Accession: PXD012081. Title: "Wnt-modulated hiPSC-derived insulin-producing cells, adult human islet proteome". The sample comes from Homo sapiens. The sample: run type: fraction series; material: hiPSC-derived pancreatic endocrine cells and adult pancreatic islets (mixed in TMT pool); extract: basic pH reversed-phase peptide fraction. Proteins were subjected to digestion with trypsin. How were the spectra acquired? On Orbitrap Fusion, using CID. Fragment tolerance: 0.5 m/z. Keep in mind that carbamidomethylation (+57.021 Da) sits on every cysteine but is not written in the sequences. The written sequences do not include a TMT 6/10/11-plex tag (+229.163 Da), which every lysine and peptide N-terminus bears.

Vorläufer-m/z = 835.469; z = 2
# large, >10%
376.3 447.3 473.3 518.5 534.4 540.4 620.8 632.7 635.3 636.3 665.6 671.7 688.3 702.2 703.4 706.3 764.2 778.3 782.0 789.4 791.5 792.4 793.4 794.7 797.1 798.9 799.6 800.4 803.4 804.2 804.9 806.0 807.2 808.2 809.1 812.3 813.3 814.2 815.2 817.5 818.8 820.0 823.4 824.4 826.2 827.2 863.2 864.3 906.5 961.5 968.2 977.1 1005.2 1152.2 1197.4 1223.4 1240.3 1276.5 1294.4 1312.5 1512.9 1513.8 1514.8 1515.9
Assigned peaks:
376.3 y1
447.3 y2
665.6 y4
778.3 y5
906.5 y6
1197.4 y8
1312.5 y9
473.3 b2
636.3 b3
764.2 b4
1005.2 b6
1152.2 b7
1223.4 b8
1294.4 b9
1276.5 b9-H2O
826.2 precursor-H2O 2+
827.2 precursor-NH3 2+
Match: QDYQQLFAAK (99%)
PTMs: only the fixed ones | Share of listed intensity explained: 31% | Cleavages seen: 9 of 9 | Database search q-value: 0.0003 | Source protein: LIM homeobox transcription factor 1-beta (LMX1B, O60663) | Position in protein: 105-114 | Taxon: Homo sapiens | Neutral mass: 1668.923 Da | Residues whose order the peaks leave open: none